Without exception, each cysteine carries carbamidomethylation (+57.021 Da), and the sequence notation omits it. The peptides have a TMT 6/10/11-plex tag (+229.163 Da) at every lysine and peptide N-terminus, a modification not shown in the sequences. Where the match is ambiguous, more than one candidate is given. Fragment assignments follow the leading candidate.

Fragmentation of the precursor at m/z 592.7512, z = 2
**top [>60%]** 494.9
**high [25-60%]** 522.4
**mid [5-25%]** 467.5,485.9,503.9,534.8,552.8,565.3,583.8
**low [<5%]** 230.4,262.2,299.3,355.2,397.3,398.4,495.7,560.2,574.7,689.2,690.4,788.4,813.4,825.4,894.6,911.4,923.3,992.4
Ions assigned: y2 262.2 | b1 397.3 | b2-H3PO4 398.4 | y4 522.4 | b3-H3PO4 565.3 | parent-H2O²⁺ 583.8 | y6-H3PO4 690.4 | b5-H3PO4 825.4
Best match: S(ph)VS(ph)PYSR
Confidence: 99%
Other contenders: none in contention
Mods: phosphorylation on S1 and phosphorylation on S3 | Formula: C42[13C]4H76N11[15N]O20P2 | Precursor error: -0.0 ppm | Share of listed intensity explained: 29% | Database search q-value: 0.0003 | Source protein: Cyclin-dependent kinase 12 (CDK12, Q9NYV4) | Location: 301-307 | Protein's organism: Homo sapiens | Order not fixed by the main ion series: V2-S3, P4-Y5, S6-R7

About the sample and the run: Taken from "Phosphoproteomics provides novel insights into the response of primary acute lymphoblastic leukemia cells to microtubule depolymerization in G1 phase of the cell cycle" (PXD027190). The analysed material came from Homo sapiens. The study asks which protein expression and phosphorylation changes follow microtubule depolymerization by vincristine in G1-phase primary acute lymphoblastic leukemia cells. Elutriated G1 cells were treated with vehicle or vincristine for 12 h, with or without palbociclib pretreatment to block death induction, in biological triplicate and measured by TMT-multiplexed phosphoproteomics and total proteomics. Experimental condition: strain: ALL-5 primary acute lymphoblastic leukemia cells; material: cells (G1 phase, elutriated); health: acute lymphoblastic leukemia; medium: Iscove's Modified Dulbecco's Medium with supplements; extract: phosphopeptide enriched (TiO2 and Fe-NTA). Cleavage enzyme: trypsin. The instrument used was Orbitrap Fusion Lumos. Fragments were measured at unit resolution, so match them within 0.5 m/z.